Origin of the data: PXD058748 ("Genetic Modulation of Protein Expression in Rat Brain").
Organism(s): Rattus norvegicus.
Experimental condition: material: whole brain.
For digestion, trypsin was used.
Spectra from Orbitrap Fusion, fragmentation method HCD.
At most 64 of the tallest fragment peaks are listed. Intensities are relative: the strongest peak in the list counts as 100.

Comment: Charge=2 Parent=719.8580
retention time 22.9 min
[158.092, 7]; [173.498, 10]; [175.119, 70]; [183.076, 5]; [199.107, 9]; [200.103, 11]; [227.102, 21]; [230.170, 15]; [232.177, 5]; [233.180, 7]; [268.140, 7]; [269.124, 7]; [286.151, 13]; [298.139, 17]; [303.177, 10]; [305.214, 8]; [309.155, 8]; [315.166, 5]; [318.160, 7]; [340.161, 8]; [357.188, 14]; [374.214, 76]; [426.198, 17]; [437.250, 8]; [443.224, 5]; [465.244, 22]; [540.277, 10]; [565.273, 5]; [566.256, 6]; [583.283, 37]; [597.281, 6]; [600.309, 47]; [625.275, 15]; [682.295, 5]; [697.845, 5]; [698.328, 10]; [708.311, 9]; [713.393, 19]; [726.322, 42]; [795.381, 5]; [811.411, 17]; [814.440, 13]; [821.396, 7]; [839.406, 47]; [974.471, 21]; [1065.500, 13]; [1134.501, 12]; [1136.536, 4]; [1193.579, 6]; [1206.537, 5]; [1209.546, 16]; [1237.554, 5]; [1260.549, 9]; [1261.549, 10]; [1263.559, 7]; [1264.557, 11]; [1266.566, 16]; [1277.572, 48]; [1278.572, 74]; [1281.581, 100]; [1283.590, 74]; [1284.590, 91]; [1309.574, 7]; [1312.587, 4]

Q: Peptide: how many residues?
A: 9 residues.

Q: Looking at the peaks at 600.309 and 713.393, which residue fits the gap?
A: The peaks are 113.084 apart, matching leucine or isoleucine (L/I) with residue mass 113.084.

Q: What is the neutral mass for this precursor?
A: Neutral mass: 1437.701 Da; formula: (m/z − 1.00728) × 2.

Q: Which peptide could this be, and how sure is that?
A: (+304.21)-C(+57.02)C(+57.02)TLPEAQR
Reliability: very strong

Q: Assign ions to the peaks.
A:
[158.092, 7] y(1)-NH3; [173.498, 10] ?; [175.119, 70] y(1); [183.076, 5] ?; [199.107, 9] PE-CO internal; [200.103, 11] AQ internal; [227.102, 21] PE internal; [230.170, 15] ?; [232.177, 5] ?; [233.180, 7] ?; [268.140, 7] ?; [269.124, 7] ?; [286.151, 13] y(2)-NH3; [298.139, 17] PEA internal; [303.177, 10] y(2); [305.214, 8] whole tag; [309.155, 8] ?; [315.166, 5] ?; [318.160, 7] ?; [340.161, 8] ?; [357.188, 14] y(3)-NH3; [374.214, 76] y(3); [426.198, 17] PEAQ internal; [437.250, 8] a(1); [443.224, 5] ?; [465.244, 22] b(1); [540.277, 10] ?; [565.273, 5] ?; [566.256, 6] ?; [583.283, 37] y(5)-NH3; [597.281, 6] a(2); [600.309, 47] y(5); [625.275, 15] b(2); [682.295, 5] ?; [697.845, 5] ?; [698.328, 10] a(3); [708.311, 9] b(3)-H2O; [713.393, 19] y(6); [726.322, 42] b(3); [795.381, 5] ?; [811.411, 17] a(4); [814.440, 13] y(7); [821.396, 7] b(4)-H2O; [839.406, 47] b(4); [974.471, 21] y(8); [1065.500, 13] b(6); [1134.501, 12] ?; [1136.536, 4] b(7); [1193.579, 6] ?; [1206.537, 5] ?; [1209.546, 16] ?; [1237.554, 5] ?; [1260.549, 9] ?; [1261.549, 10] ?; [1263.559, 7] ?; [1264.557, 11] ?; [1266.566, 16] ?; [1277.572, 48] ?; [1278.572, 74] ?; [1281.581, 100] ?; [1283.590, 74] ?; [1284.590, 91] ?; [1309.574, 7] ?; [1312.587, 4] ?

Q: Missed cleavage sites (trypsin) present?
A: There are none.

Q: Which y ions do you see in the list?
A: y1, y2, y3, y5, y6, y7 and y8.

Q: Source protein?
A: Albumin (Alb, P02770), residues 461 to 469.